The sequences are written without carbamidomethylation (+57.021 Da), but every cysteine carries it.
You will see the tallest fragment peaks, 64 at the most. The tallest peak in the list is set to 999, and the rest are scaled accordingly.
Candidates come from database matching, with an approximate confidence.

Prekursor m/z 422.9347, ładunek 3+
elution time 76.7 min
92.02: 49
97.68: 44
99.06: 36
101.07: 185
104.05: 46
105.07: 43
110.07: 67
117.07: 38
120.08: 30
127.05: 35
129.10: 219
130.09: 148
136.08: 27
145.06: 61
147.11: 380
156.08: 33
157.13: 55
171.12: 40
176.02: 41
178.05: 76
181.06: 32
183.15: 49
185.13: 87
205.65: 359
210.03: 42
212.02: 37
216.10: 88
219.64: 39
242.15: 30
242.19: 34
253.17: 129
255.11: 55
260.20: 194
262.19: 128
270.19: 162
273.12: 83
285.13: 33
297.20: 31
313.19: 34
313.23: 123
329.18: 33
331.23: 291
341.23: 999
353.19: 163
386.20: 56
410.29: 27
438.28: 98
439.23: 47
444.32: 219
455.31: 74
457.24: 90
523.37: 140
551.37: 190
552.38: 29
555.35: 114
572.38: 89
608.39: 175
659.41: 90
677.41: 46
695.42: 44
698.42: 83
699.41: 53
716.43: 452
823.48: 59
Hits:
1. LRAPIGSQIALK: 0.99
Mods: none
Theoretical neutral mass: 1265.7820 Da
Explained intensity: 77%
Bonds covered: 10 of 11
From protein: Large ribosomal subunit protein bL21m (LtaPh_1407700, A0A640KH80)
Position in protein: 45-56
Order taken from the database: L1-R2
Identified fragments:
b3 341.23
y7 716.43
y1 147.11
y3 331.23
y1-H2O 129.10
y4 444.32
y2 260.20
b5 551.37
imm. Q 101.07
b6 608.39
b2 270.19
y1-NH3 130.09
a5 523.37
b2-NH3 253.17
a3 313.23
y5-NH3 555.35
b4 438.28
y6 659.41
y5 572.38
int(SQ) 216.10
int(IA) 185.13
int(GSQ) 273.12
y7-H2O 698.42
int(GS) 145.06
b8 823.48
int(IGSQ) 386.20
int(IA-CO) 157.13
int(GSQ-H2O) 255.11
y7-NH3 699.41
b7-H2O 677.41
b7 695.42
b3 2+ 171.12
b4 2+ 219.64
int(GS-CO) 117.07
int(GS-H2O) 127.05
y2-H2O 242.19
int(QIA) 313.19
int(SQI) 329.18
int(QI) 242.15
a4 410.29

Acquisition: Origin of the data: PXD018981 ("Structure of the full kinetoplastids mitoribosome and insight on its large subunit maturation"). The study's record names Leishmania tarentolae and Trypanosoma cruzi cruzi. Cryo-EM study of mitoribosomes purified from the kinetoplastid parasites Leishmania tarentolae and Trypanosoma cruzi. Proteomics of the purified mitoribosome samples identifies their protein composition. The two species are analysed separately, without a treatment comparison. Protease used: trypsin. Instrument used: Q Exactive. Fragmentation used: HCD.